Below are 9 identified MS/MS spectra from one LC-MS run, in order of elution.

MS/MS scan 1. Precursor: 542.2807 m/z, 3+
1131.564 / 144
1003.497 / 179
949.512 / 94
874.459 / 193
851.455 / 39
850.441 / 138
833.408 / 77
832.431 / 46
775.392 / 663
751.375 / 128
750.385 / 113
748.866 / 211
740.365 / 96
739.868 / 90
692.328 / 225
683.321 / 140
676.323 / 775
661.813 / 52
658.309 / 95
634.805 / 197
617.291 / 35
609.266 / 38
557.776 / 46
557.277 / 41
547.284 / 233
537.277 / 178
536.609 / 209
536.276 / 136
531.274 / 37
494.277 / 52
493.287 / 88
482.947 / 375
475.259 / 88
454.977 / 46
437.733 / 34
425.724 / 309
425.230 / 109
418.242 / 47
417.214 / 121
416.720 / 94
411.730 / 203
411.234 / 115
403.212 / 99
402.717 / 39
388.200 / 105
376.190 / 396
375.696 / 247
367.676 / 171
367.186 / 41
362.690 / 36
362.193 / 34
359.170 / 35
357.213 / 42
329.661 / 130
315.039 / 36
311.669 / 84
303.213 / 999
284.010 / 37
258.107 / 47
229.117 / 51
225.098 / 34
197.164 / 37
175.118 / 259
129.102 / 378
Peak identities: y1 175.12, internal LN[+0.9840] 229.12, internal QE 258.11, y2 303.21, b5^2+ 311.67, y5-H2O^2+ 329.66, b3 357.21, b6-H2O^2+ 367.19, b6-NH3^2+ 367.68, b6^2+ 376.19, y6^2+ 388.20, b7-H2O^2+ 416.72, b7-NH3^2+ 417.21, y3 418.24, b7^2+ 425.72, y7^2+ 437.73, b8^2+ 475.26, b4 494.28, precursor-H2O^3+ 536.28, precursor-NH3^3+ 536.61, y4 547.28, y9-H2O^2+ 557.28, y9-NH3^2+ 557.78, y10^2+ 634.81, y5-H2O 658.31, b11^2+ 661.81, y5 676.32, y11-H2O^2+ 683.32, y11^2+ 692.33, y12-H2O^2+ 739.87, y12-NH3^2+ 740.37, y12^2+ 748.87, b6 751.38, y6 775.39, b7-H2O 832.43, b7-NH3 833.41, b7 850.44, y7 874.46, b8 949.51, y8 1003.50, y9 1131.56
Peptide candidates:
1) KLN[+0.9840]HQEVVEEDKR - 0.99
Modifications: deamidation on N3 | Calculated monoisotopic mass: 1623.8216 Da | Share of listed intensity explained: 75% | Backbone bonds with an ion: 12 of 12

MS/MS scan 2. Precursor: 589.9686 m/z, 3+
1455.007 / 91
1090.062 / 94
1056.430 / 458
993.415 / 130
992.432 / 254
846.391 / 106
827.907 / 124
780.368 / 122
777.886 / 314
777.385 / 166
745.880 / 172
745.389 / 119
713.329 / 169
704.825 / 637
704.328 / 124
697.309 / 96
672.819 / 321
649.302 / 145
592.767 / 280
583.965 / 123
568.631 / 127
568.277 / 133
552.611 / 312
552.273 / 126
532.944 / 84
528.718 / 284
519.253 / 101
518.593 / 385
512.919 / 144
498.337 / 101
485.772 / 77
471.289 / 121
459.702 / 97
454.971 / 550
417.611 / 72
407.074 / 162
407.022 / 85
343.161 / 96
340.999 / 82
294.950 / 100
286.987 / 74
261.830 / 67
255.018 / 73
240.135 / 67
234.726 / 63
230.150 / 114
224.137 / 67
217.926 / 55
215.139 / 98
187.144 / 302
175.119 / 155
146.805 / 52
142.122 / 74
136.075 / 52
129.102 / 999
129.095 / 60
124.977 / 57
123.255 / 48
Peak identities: imm(Y) 136.08, y1 175.12, a2 187.14, b2 215.14, b4 471.29, internal KQIK 498.34, y12^3+ 518.59, y8^2+ 528.72, y13^3+ 552.27, y4 568.28, precursor-H2O^3+ 583.97, y9^2+ 592.77, y10^2+ 649.30, y5 697.31, y11-H2O^2+ 704.33, y11-NH3^2+ 704.83, y11^2+ 713.33, y12-CH4SO^2+ 745.39, y12^2+ 777.39, y13^2+ 827.91, y8-CH4SO 992.43, y8 1056.43
Peptide candidates:
1) LTKQIKPDM[+15.9949]ETYER - 0.99
Modifications: oxidation on M9 | Calculated monoisotopic mass: 1766.8873 Da | Share of listed intensity explained: 46% | Backbone bonds with an ion: 9 of 13

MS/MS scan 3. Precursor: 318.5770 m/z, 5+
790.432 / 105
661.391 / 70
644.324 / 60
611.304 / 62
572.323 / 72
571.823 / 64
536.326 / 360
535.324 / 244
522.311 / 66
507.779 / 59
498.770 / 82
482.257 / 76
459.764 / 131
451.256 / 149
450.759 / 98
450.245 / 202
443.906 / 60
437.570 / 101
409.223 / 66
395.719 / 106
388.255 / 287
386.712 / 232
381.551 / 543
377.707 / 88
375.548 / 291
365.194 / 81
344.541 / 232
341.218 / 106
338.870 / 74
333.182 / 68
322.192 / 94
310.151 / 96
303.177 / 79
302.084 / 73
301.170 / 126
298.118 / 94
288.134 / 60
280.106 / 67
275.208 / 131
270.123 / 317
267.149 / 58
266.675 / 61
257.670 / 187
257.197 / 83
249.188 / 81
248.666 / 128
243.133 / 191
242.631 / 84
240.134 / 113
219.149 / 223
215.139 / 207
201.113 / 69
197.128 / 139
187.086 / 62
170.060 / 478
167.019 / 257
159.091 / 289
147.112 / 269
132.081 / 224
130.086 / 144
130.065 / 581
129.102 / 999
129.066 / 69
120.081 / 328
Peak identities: y1-H2O 129.10, y1-NH3 130.09, y1 147.11, imm(W) 159.09, a2 215.14, b2 243.13, y2-H2O 257.20, y4-H2O^2+ 257.67, y4^2+ 266.68, y2 275.21, y5-H2O^2+ 322.19, y8^3+ 344.54, y6-H2O^2+ 386.71, y6^2+ 395.72, y7-H2O^2+ 450.76, y7-NH3^2+ 451.26, y7^2+ 459.76, y9-H2O^2+ 571.82, y9-NH3^2+ 572.32, y5 661.39, y6 790.43
Peptide candidates:
1) LEWELKEEEKKK - 0.99
Modifications: none | Calculated monoisotopic mass: 1587.8508 Da | Share of listed intensity explained: 37% | Backbone bonds with an ion: 8 of 11

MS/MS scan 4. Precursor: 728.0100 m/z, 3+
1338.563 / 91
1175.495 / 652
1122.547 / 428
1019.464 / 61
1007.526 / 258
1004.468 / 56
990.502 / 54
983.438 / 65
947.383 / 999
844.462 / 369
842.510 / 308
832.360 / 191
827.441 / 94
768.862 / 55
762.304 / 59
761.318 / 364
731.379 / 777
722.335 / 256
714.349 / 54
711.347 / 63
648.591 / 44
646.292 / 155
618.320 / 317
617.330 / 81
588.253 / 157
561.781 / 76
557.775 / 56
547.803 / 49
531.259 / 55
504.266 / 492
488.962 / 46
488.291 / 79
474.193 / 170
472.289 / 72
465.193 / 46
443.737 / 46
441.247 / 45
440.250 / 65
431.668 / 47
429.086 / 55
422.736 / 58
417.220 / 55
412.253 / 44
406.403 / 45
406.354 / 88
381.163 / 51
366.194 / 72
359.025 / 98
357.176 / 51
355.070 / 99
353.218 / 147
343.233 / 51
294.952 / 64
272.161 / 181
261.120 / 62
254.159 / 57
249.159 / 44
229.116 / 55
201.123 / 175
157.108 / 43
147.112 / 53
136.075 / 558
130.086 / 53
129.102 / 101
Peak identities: y1-H2O 129.10, y1-NH3 130.09, imm(Y) 136.08, y1 147.11, y2-NH3 201.12, internal DI 229.12, b2 254.16, internal PY 261.12, internal INE 357.18, y6^2+ 366.19, b6^2+ 381.16, b3 417.22, y7^2+ 422.74, b8-H2O^2+ 465.19, b8^2+ 474.19, y4 488.29, y8^2+ 504.27, b4 531.26, y9^2+ 561.78, b10^2+ 588.25, y5 617.33, y10^2+ 618.32, b5 646.29, y12^2+ 711.35, y6-NH3 714.35, precursor-NH3^3+ 722.34, y6 731.38, b6 761.32, y13^2+ 768.86, y7-NH3 827.44, b7 832.36, y7 844.46, b8 947.38, y8-NH3 990.50, y17-H2O^2+ 1004.47, y8 1007.53, y9 1122.55, b10 1175.50, b11 1338.56
Peptide candidates:
1) RPYNDDADIDYINERNAK - 0.99
Modifications: none | Calculated monoisotopic mass: 2181.0087 Da | Share of listed intensity explained: 80% | Backbone bonds with an ion: 14 of 17

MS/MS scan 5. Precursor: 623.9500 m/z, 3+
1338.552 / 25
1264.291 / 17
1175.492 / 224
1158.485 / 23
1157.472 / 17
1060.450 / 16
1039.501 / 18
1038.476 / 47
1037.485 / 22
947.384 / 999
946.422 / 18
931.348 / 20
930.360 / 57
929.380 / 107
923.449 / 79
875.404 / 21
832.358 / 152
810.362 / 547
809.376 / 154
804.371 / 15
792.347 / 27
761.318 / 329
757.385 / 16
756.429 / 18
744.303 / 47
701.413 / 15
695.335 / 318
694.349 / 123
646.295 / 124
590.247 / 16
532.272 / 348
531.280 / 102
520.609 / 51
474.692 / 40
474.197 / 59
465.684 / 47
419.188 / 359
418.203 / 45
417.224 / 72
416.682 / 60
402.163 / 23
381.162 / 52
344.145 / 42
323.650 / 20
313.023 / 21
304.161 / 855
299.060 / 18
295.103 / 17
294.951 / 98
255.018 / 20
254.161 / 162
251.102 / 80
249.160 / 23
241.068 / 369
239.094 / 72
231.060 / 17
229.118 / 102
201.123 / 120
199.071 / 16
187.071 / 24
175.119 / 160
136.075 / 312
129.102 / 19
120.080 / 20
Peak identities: imm(Y) 136.08, y1 175.12, internal DA 187.07, internal DI-CO 201.12, internal DI 229.12, internal DD 231.06, b2 254.16, y2 304.16, b5^2+ 323.65, internal DID 344.15, b6^2+ 381.16, y3-NH3 402.16, b7^2+ 416.68, b3 417.22, y3 419.19, b8-NH3^2+ 465.68, b8^2+ 474.20, y4 532.27, b5 646.30, y5 695.34, b6 761.32, y6-H2O 792.35, y6 810.36, b7 832.36, y7 923.45, b8-H2O 929.38, b8-NH3 930.36, b8 947.38, y8 1038.48, b10 1175.49, b11 1338.55
Peptide candidates:
1) RPYNDDADIDYIN[+0.9840]ER - 0.90
Modifications: deamidation on N13 | Calculated monoisotopic mass: 1868.8177 Da | Share of listed intensity explained: 79% | Backbone bonds with an ion: 12 of 14

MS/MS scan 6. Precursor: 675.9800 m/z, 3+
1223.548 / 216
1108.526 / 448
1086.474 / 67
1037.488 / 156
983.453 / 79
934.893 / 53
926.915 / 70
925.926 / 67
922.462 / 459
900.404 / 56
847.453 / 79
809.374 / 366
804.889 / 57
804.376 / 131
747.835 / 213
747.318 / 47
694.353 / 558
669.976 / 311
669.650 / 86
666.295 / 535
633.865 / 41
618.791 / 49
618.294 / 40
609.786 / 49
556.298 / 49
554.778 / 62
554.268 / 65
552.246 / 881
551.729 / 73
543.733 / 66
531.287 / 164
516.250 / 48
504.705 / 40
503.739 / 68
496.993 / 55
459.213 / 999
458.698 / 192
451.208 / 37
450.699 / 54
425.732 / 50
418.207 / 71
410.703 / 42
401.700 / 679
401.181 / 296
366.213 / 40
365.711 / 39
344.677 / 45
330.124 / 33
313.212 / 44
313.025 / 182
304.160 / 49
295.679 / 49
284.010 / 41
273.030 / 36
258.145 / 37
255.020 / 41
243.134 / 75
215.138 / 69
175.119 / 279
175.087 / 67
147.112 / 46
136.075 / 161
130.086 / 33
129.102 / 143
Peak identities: imm(Y) 136.08, y1 175.12, y2 304.16, b2 313.21, y3-NH3 401.18, b6^2+ 401.70, y3 418.21, b7-NH3^2+ 450.70, b7^2+ 459.21, y4 531.29, b9-NH3^2+ 543.73, b9^2+ 552.25, b4-NH3 556.30, b11^2+ 666.30, precursor-H2O^3+ 669.65, precursor-NH3^3+ 669.98, y5 694.35, b12^2+ 747.84, b13^2+ 804.38, y6 809.37, b7-NH3 900.40, y7 922.46, b15^2+ 925.93, y8 1037.49, b9-NH3 1086.47, y9 1108.53, y10 1223.55
Peptide candidates:
1) RRPYNDDADIDYINER via the M+1 peak - 0.90
Modifications: none | Calculated monoisotopic mass: 2023.9348 Da | Share of listed intensity explained: 77% | Backbone bonds with an ion: 11 of 15

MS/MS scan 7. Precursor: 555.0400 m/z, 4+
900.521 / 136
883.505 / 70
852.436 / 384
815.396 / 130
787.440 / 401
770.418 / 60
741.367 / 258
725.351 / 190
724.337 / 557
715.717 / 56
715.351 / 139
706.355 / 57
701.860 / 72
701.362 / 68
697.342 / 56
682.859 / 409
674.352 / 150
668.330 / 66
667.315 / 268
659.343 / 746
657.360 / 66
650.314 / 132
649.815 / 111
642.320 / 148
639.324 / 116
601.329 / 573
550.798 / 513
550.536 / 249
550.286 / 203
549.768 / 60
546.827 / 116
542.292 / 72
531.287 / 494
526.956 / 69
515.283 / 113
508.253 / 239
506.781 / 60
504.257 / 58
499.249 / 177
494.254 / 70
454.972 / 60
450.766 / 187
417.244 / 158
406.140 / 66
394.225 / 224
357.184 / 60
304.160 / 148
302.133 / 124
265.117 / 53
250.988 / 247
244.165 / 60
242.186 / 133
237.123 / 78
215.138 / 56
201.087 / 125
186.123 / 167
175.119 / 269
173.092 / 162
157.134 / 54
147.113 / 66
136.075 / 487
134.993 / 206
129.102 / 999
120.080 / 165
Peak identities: imm(F) 120.08, imm(Y) 136.08, a2 173.09, y1 175.12, internal GK 186.12, b2 201.09, internal YT-CO 237.12, internal IK 242.19, internal YT 265.12, internal TAE 302.13, y2 304.16, b3 357.18, y6^2+ 394.23, y3 417.24, y7^2+ 450.77, b8-H2O^2+ 499.25, b4 504.26, y8-NH3^2+ 506.78, b8^2+ 508.25, y8^2+ 515.28, y4 531.29, y9-NH3^2+ 542.29, b9-H2O^2+ 549.77, precursor-H2O^4+ 550.29, precursor-NH3^4+ 550.54, y9^2+ 550.80, y10^2+ 601.33, a5 639.32, y5-NH3 642.32, b11-H2O^2+ 649.82, b11-H2O^2+ 13C 650.31, y5 659.34, b5 667.32, y11-NH3^2+ 674.35, y11^2+ 682.86, b12-H2O^2+ 706.36, b12^2+ 715.35, b6 724.34, y6-NH3 770.42, y6 787.44, b7 852.44, y7-NH3 883.51, y7 900.52
Peptide candidates:
1) AERFYGKYTAEIKQNLER via the M+1 peak - 0.90
Modifications: none | Calculated monoisotopic mass: 2215.1386 Da | Share of listed intensity explained: 75% | Backbone bonds with an ion: 16 of 17

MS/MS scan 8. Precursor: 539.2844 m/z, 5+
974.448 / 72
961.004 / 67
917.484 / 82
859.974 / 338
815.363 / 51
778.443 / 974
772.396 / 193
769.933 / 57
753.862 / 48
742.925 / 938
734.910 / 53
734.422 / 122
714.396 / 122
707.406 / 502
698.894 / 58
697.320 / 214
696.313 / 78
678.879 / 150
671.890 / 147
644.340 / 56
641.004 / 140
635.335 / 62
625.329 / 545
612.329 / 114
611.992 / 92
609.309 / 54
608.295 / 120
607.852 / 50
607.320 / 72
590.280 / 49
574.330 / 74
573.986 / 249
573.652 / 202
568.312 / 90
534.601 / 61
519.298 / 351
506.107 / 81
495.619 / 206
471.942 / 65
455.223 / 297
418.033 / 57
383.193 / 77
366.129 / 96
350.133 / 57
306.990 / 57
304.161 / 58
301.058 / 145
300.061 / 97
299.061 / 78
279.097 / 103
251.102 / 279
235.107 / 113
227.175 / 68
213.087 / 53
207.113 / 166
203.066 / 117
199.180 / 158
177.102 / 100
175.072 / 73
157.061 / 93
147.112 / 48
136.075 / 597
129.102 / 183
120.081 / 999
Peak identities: imm(F) 120.08, y1-H2O 129.10, imm(Y) 136.08, y1 147.11, internal SD-CO 175.07, internal SD 203.07, internal FS-CO 207.11, internal PD 213.09, internal FS 235.11, internal DY-CO 251.10, internal DY 279.10, b6-H2O^2+ 304.16, internal FSD 350.13, internal SDY 366.13, internal PDLG 383.19, b4 455.22, y11^3+ 471.94, y12^3+ 495.62, y13^3+ 519.30, b5 568.31, y14^3+ 573.65, y14^3+ 13C 573.99, b6-H2O 607.32, y9^2+ 607.85, y15^3+ 611.99, y15^3+ 13C 612.33, b6 625.33, y16^3+ 641.00, y10^2+ 671.89, y11-NH3^2+ 698.89, y11^2+ 707.41, y12^2+ 742.93, y13-NH3^2+ 769.93, b7 772.40, y13^2+ 778.44, y14^2+ 859.97, y15^2+ 917.48, y16^2+ 961.00, b9 974.45
Peptide candidates:
1) KNPDLGFSDYAAAQLRQYHRLTK - 0.99
Modifications: none | Calculated monoisotopic mass: 2691.3881 Da | Share of listed intensity explained: 80% | Backbone bonds with an ion: 12 of 22

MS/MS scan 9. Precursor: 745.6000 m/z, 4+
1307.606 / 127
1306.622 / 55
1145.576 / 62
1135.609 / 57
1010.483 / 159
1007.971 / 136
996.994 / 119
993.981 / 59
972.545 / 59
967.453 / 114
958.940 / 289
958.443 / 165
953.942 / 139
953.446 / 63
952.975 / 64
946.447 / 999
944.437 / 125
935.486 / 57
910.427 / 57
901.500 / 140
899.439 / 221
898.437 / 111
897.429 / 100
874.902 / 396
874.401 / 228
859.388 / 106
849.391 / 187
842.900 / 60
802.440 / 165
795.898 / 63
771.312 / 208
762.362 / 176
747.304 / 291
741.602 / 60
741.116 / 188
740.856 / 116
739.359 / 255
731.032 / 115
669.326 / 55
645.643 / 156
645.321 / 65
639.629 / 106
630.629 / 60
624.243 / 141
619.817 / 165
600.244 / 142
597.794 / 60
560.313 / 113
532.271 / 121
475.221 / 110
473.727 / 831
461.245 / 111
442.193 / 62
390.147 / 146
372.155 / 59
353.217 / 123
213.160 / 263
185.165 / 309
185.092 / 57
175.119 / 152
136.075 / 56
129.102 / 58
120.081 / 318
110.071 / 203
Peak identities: imm(H) 110.07, imm(F) 120.08, y1 175.12, y8^2+ 473.73, y4 532.27, y13^2+ 739.36, y6 762.36, y14^2+ 795.90, y7 849.39, y8 946.45, y17^2+ 952.98, b17-H2O^2+ 958.94
Peptide candidates:
1) [+43.0058]-HGEEFFPTSNSLLHGTHVPSTEEIDR - 0.90
Modifications: carbamylation on the N-terminus | Calculated monoisotopic mass: 2978.3795 Da | Share of listed intensity explained: 36% | Backbone bonds with an ion: 8 of 25

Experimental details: The origin of the sample is Homo sapiens. Protein cleavage by trypsin. The method of fragmentation was HCD.